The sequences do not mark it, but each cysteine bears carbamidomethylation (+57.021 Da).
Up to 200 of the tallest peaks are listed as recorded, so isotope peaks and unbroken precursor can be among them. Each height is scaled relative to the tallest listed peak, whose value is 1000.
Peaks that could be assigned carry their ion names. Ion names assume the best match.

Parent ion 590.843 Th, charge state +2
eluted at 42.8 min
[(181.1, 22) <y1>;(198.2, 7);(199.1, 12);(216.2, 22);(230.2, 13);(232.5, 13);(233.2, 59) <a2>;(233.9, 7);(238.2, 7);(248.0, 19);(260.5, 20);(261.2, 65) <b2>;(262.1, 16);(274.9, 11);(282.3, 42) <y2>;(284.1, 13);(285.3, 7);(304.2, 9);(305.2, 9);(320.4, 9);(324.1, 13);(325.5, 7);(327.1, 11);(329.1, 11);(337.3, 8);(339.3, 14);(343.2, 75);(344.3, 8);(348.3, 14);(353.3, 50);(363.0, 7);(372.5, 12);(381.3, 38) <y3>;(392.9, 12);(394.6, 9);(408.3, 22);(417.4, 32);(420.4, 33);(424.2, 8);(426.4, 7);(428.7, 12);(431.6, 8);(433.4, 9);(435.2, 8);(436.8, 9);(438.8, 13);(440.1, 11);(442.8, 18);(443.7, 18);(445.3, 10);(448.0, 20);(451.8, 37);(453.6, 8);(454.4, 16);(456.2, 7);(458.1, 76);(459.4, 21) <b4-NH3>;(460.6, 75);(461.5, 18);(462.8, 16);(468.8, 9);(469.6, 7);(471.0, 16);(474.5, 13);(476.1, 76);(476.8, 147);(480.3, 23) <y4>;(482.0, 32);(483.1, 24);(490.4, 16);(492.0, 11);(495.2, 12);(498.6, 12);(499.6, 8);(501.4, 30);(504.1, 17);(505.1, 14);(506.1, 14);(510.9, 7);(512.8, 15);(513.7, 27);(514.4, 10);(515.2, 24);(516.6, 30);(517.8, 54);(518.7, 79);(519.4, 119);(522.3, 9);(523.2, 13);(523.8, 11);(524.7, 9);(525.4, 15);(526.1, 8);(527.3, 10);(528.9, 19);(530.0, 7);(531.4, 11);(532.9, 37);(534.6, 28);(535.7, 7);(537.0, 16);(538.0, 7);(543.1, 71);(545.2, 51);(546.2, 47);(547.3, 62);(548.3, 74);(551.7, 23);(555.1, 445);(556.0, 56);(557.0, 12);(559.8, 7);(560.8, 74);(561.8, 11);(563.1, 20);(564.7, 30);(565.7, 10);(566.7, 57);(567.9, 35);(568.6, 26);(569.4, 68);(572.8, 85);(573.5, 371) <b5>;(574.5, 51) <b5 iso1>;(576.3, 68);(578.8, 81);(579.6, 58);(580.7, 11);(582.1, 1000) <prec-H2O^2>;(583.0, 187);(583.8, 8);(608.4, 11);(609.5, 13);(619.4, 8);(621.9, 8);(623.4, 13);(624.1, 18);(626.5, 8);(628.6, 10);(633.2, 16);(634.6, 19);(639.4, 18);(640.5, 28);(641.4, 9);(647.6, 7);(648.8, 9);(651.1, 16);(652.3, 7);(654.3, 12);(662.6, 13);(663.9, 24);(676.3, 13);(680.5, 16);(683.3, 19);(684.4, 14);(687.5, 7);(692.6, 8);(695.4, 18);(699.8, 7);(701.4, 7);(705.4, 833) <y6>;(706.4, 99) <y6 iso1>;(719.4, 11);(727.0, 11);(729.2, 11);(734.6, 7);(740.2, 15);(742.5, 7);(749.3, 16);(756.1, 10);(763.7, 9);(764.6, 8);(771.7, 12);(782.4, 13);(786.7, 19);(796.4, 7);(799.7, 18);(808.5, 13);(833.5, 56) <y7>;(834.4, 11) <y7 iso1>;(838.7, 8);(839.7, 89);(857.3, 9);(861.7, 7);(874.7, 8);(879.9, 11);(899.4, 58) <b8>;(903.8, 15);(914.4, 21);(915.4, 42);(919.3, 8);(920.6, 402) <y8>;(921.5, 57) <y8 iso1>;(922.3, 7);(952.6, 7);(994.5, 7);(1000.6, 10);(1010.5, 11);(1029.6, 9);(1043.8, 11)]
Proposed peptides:
- FLSQPQVVTR[+6.0201] 0.99
Mods: a heavy SILAC label on R10 | Theoretical neutral mass: 1179.6707 Da | Explained intensity: 42% | Measured neutral mass: 1179.671 Da | Residues whose order the peaks leave open: F1-L2

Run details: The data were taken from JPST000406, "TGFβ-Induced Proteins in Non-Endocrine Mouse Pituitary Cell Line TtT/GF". Sample from Mus musculus. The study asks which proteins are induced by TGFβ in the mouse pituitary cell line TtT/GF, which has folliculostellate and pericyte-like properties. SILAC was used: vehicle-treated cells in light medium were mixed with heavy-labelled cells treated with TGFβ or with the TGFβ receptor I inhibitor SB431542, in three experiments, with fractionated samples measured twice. Conditions of this sample: strain: TtT/GF; material: cultured cells; silac mix: vehicle (light) and SB431542 TGFβ receptor I inhibitor (heavy); fraction: fraction 21. Cleavage enzyme: trypsin. Spectrometer: LTQ Orbitrap. Fragments were measured at unit resolution, so match them within 0.5 m/z.